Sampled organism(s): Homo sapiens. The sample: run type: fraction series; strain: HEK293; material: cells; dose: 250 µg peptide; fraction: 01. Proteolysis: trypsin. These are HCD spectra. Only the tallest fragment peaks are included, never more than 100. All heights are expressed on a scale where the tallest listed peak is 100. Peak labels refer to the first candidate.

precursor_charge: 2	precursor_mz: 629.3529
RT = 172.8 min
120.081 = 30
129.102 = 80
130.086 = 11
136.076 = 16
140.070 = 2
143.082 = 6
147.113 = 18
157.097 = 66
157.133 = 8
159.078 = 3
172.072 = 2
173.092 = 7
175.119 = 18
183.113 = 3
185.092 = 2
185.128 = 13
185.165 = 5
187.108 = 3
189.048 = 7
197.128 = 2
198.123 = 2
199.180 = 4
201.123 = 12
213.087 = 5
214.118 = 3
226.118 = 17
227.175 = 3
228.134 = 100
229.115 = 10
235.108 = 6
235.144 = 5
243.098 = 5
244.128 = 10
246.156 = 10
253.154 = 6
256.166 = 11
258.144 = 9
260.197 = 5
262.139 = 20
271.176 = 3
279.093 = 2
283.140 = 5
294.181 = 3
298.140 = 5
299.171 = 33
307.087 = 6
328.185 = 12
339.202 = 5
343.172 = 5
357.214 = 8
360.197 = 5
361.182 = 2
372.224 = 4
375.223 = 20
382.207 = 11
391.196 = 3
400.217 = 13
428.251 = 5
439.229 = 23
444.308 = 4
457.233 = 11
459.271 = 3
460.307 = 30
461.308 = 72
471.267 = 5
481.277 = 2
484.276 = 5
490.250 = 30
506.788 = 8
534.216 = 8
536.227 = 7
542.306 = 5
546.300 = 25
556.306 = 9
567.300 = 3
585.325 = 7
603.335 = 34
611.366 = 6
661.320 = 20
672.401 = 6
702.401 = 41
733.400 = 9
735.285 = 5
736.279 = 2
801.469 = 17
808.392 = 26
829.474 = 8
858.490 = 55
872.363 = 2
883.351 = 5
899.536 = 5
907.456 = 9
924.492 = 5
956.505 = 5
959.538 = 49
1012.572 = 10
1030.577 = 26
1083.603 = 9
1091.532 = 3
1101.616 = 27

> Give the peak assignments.
129.10 = a1 | 130.09 = y1-NH3 | 143.08 = internal-AA | 147.11 = y1 | 157.10 = b1 | 159.08 = internal-TG | 173.09 = internal-AT | 201.12 = internal-LD-CO | 228.13 = b2 | 229.12 = internal-LD | 244.13 = y2-H2O | 256.17 = internal-GVV | 258.14 = internal-TGV | 262.14 = y2 | 271.18 = a3 | 299.17 = b3 | 328.19 = internal-VLD | 357.21 = y3-H2O | 372.22 = a4 | 375.22 = y3 | 382.21 = b4-H2O | 400.22 = b4 | 439.23 = b5-H2O | 471.27 = y9-H2O²⁺ | 490.25 = y4 | 506.79 = y10-H2O²⁺ | 542.31 = y11-H2O²⁺ | 556.31 = b6 | 585.33 = y5-H2O | 603.34 = y5 | 702.40 = y6 | 801.47 = y7 | 858.49 = y8 | 959.54 = y9 | 1012.57 = y10-H2O | 1030.58 = y10 | 1083.60 = y11-H2O | 1101.62 = y11

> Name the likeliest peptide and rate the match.
[Carbamyl]-IAATGVVLDLDK (0.99)

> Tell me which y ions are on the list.
y1, y2, y3, y4, y5, y6, y7, y8, y9, y10 and y11.

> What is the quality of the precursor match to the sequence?
Error -5.1 ppm vs. calculated m/z 629.3561.

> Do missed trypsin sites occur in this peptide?
No missed sites.